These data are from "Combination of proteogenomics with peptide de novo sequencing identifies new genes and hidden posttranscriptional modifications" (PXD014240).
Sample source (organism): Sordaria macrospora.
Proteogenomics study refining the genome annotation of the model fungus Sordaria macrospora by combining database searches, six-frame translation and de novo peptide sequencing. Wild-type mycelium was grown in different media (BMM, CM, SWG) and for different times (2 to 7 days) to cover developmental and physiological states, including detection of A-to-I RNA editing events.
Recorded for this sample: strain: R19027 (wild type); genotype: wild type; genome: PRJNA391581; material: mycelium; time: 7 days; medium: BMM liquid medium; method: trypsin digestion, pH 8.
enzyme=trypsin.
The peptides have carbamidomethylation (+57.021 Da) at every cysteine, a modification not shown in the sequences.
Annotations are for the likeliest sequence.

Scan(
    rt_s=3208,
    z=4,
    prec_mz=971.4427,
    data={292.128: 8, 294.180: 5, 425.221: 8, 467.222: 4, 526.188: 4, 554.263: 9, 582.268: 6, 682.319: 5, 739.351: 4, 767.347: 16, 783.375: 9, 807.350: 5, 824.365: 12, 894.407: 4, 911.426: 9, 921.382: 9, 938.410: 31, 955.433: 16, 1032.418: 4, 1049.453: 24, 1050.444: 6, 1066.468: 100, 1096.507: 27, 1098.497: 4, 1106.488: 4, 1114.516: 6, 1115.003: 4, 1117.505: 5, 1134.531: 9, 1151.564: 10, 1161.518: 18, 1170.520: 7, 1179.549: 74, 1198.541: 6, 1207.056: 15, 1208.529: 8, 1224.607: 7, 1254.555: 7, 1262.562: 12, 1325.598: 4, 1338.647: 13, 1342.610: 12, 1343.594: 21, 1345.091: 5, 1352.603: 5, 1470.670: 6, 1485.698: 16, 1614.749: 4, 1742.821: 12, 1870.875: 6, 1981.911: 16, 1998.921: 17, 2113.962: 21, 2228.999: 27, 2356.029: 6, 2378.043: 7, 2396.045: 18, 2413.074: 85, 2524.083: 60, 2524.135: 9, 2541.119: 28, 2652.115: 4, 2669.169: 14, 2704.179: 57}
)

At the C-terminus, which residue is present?
Lysine [K].

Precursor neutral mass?
The calculation (m/z − 1.00728) × 4 returns 3881.742 Da.

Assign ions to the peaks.
294.180: y2 +FK; 425.221: y3 +M; 554.263: y4 +E; 682.319: y5 +Q; 783.375: y6 +T; 911.426: y7 +Q; 1096.507: y9 +GQ; 1224.607: y10 +K; 1338.647: y11 +N; 1485.698: y12 +F; 1742.821: y14 +EQ; 1870.875: y15 +Q; 1998.921: y16 +Q; 2113.962: y17 +D; 1114.516: y18++ +N; 2356.029: y19 +Q; 2413.074: y20 +G; 1207.056: y20++; 2541.119: y21 +Q; 2704.179: y22 +Y; 1352.603: y22++; 467.222: b4; 767.347: b6 +NW; 824.365: b7 +G; 938.410: b8 +N; 1066.468: b9 +Q; 1179.549: b10 +L; 1342.610: b11 +Y; 1470.670: b12 +Q; 894.407: y7-NH3; 1981.911: y16-NH3; 2396.045: y20-NH3; 1198.541: y20-NH3++; 2524.135: y21-NH3; 1262.562: y21-NH3++; 1343.594: y22-H2O++; 807.350: b7-NH3; 921.382: b8-NH3; 1049.453: b9-NH3; 1325.598: b11-NH3; 739.351: a6; 292.128: int YQ

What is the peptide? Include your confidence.
DLTHNWGNQLYQGQNDQQEQFNKGQQTQEMFK (99%)

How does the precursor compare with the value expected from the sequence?
-0.9 ppm, based on a calculated m/z of 971.4436.